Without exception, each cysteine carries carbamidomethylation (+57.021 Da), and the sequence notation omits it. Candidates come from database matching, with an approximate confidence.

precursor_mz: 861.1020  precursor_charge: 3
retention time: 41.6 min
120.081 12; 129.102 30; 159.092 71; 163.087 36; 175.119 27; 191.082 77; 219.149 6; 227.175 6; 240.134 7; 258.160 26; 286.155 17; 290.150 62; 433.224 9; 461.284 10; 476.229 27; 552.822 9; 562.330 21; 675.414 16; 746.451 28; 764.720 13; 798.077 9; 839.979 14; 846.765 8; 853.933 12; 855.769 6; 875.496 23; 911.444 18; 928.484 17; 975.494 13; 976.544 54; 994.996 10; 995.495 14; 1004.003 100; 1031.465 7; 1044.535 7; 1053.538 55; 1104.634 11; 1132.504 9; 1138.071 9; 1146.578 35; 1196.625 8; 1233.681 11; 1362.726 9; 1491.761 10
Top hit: [Carbamyl]-FVWVGKDSQEEEKTEALTSAKR
Est. probability: 99%
Mods: carbamylation on the N-terminus | Precursor mass error: +0.8 ppm | Intensity explained: 86% | Cleavages seen: 18 of 21 | Precursor neutral mass: 2580.284 Da
Annotated peaks:
y1: 175.119
y4: 461.284
y5: 562.330
y6: 675.414
y7: 746.451
y8: 875.496
y9: 976.544
y10: 1104.634
y10²⁺: 552.822
y11: 1233.681
y12: 1362.726
y13: 1491.761
y15²⁺: 853.933
y16²⁺: 911.444
y17²⁺: 975.494
y18²⁺: 1004.003
y19²⁺: 1053.538
y20²⁺: 1146.578
y20³⁺: 764.720
b1: 191.082
b2: 290.150
b3: 476.229
y18-H2O²⁺: 994.996
y18-NH3²⁺: 995.495
y19-H2O²⁺: 1044.535
y20-NH3²⁺: 1138.071
a1: 163.087
int VW-CO: 258.160
int VW: 286.155
F immonium: 120.081
W immonium: 159.092

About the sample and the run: In terms of species, the sample is from Homo sapiens. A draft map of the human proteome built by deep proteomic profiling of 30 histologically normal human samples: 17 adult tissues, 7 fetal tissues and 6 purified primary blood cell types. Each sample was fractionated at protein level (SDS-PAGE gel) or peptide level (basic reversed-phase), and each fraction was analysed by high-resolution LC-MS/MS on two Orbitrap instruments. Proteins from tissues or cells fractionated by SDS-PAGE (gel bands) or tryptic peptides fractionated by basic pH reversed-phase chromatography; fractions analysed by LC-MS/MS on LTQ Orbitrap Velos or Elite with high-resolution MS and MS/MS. Experimental condition: clinical group: histologically normal; time: adult; material: natural killer cells; extract: basic reversed-phase peptide fractionation; method: basic reversed-phase fractionation, LTQ Orbitrap Elite; fraction: 03. Precursor fragmentation: HCD.